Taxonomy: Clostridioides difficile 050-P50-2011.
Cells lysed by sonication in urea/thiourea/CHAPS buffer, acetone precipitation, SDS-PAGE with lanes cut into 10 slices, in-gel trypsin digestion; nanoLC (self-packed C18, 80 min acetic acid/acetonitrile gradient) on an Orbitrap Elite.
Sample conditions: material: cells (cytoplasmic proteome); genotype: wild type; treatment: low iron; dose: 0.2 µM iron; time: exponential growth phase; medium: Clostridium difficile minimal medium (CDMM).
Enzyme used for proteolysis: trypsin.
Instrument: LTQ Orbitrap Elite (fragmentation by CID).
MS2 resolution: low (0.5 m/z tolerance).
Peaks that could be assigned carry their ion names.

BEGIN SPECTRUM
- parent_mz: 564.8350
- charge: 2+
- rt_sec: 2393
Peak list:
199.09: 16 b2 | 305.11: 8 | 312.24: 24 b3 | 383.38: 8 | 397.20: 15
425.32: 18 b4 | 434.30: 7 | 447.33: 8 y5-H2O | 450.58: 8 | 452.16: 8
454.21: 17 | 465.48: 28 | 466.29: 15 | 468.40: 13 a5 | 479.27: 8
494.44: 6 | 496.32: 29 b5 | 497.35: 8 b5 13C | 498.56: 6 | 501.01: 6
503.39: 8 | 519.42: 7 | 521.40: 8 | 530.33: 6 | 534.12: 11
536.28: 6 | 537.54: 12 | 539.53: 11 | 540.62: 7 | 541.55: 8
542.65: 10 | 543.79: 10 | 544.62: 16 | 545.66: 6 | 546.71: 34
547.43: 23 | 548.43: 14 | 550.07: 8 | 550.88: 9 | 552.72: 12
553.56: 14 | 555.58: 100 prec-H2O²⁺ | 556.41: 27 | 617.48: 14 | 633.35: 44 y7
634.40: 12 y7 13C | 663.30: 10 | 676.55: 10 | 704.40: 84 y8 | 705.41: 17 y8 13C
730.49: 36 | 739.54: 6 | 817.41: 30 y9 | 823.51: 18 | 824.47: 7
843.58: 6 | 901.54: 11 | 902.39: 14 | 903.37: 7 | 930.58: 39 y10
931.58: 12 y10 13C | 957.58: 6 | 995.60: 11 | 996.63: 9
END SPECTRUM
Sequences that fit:
#1 VVLIAAPSSSGK, 90%
Modifications: none | Formula: C50H89N13O16 | Calculated monoisotopic mass: 1127.6550 Da | Precursor mass error: +0.4 ppm | Explained intensity: 44% | Bonds covered: 4 of 11